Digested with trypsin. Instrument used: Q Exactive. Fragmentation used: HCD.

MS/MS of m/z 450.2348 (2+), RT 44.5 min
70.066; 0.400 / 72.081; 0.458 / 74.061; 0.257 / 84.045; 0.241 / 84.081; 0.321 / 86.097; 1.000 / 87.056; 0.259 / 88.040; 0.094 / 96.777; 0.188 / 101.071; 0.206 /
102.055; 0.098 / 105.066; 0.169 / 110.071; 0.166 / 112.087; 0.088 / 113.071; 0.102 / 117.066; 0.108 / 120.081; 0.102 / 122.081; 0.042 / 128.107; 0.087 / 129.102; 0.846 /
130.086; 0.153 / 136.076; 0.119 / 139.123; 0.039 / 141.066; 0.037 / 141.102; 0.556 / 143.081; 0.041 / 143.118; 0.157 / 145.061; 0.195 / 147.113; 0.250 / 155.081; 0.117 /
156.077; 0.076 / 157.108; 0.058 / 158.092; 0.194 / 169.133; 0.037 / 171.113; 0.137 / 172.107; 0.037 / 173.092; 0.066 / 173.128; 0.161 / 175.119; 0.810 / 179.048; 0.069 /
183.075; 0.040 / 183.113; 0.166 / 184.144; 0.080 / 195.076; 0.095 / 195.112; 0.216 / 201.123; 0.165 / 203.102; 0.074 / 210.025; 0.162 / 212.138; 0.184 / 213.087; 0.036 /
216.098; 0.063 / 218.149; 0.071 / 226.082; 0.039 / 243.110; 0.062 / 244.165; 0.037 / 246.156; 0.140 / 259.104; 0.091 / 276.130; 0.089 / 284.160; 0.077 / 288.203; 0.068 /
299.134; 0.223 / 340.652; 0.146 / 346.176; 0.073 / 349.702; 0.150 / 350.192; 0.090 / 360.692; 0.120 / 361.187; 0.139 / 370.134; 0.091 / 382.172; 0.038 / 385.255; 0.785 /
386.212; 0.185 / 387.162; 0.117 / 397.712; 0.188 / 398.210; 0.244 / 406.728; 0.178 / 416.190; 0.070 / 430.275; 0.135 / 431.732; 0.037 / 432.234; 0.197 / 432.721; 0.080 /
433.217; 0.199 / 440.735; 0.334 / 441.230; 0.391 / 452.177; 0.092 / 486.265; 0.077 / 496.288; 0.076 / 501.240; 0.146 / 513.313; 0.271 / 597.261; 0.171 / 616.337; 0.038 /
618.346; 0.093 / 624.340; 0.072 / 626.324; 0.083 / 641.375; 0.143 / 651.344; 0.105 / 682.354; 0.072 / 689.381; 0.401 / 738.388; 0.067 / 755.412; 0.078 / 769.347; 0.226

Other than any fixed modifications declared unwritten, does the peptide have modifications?
No, nothing to report.

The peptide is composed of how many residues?
It has 8 residues.

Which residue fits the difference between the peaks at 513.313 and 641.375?
The two peaks differ by 128.062; this matches glutamine (Q), residue mass 128.059.

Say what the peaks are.
y1 +R (175.119); y2 +L (288.203); y3 +P (385.255); y4 +Q (513.313); y5 +Q (641.375); y6 +N (755.412); b2 +SG (145.061); b3 +N (259.104); b4 +Q (387.162); y1-H2O (157.108); y1-NH3 (158.092); y4-NH3 (496.288); y5-NH3 (624.340); y6-NH3 (738.388); y7-NH3²⁺ (398.210); b4-NH3 (370.134); a2 (117.066); precursor-H2O²⁺ (441.230); immonium P (70.066); immonium Q-NH3 (84.045); immonium L/I (86.097); immonium N (87.056); immonium Q (101.071); immonium R-NH3 (112.087)

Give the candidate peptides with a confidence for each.
SGNQQPLR [fairly confident]

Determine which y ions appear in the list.
y1, y2, y3, y4, y5 and y6.

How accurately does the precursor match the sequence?
The expected m/z is 450.2383, making the error -7.8 ppm.

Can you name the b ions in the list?
b2, b3 and b4.